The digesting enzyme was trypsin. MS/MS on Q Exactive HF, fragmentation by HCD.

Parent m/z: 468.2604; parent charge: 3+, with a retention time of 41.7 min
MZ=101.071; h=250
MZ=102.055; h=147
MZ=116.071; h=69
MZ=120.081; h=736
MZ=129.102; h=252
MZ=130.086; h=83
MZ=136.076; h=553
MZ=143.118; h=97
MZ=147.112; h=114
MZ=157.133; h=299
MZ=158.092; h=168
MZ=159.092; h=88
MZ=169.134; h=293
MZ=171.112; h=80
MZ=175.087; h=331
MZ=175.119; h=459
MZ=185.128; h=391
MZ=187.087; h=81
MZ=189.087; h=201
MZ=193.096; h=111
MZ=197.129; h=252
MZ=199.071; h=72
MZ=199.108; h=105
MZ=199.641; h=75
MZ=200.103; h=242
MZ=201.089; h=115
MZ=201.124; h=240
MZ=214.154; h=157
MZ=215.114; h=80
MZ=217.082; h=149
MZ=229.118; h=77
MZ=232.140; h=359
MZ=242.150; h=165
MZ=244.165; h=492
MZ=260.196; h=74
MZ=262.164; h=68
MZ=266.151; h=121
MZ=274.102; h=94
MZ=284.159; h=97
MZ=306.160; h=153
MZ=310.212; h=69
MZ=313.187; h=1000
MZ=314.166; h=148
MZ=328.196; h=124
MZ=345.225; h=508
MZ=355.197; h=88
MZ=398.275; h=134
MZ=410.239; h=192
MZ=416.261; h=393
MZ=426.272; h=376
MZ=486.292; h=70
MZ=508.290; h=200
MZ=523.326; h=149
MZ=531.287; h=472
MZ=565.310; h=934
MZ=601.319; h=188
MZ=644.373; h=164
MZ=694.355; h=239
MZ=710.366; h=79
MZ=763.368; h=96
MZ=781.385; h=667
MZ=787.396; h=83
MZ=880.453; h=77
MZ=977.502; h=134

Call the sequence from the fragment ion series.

Precursor m/z 468.2604, charge 3+, neutral mass 1401.759 Da.

Starting from water plus a proton (19.018), the y series reads from the C-terminus:
y1 175.119: +156.101 = R
y2 232.140: +57.021 = G
y3 345.225: +113.085 = L/I
y4 508.290: +163.065 = Y
y5 565.310: +57.020 = G
y6 694.355: +129.045 = E
y7 781.385: +87.030 = S
y8 880.453: +99.068 = V
y9 977.502: +97.049 = P
Interval from the last y ion to the full peptide (MH+): 425.26 = residues not identified by this step

b ions, from the N-terminus, starting at a proton (1.007):
b2 185.128: +184.121 = a gap, perhaps A + L/I
b3 313.187: +128.059 = Q
b4 426.272: +113.085 = L/I
b5 523.326: +97.054 = P

Sequence with mass gaps: [184.121 Da]QLPVSEGYLGR. Mass does not tell L from I, so L stands for either.

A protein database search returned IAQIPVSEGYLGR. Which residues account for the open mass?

IA weighs 184.121, for the gap of 184.121.
Its calculated mass is 1401.762 Da, and the precursor gives 1401.759.

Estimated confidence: 0.99
Fragment assignments:
- immonium Q, 101.071
- immonium E, 102.055
- immonium Y, 136.076
- int(LG-CO), 143.118
- a_2, 157.133
- y_1-NH3, 158.092
- int(PV-CO), 169.134
- int(LG), 171.112
- y_1, 175.119
- b_2, 185.128
- int(SE-CO), 189.087
- int(PV), 197.129
- int(SE-H2O), 199.071
- int(AQ), 200.103
- int(QI-CO), 214.154
- y_2-NH3, 215.114
- int(SE), 217.082
- y_2, 232.140
- int(QI), 242.150
- int(PVS-H2O), 266.151
- int(SEG), 274.102
- int(PVS), 284.159
- int(IPV), 310.212
- b_3, 313.187
- y_3-NH3, 328.196
- y_3, 345.225
- a_4, 398.275
- int(AQIP), 410.239
- b_4, 426.272
- y_4, 508.290
- b_5, 523.326
- y_5, 565.310
- y_11-NH3 2+, 601.319
- y_6, 694.355
- y_7-H2O, 763.368
- y_7, 781.385
- y_8, 880.453
- y_9, 977.502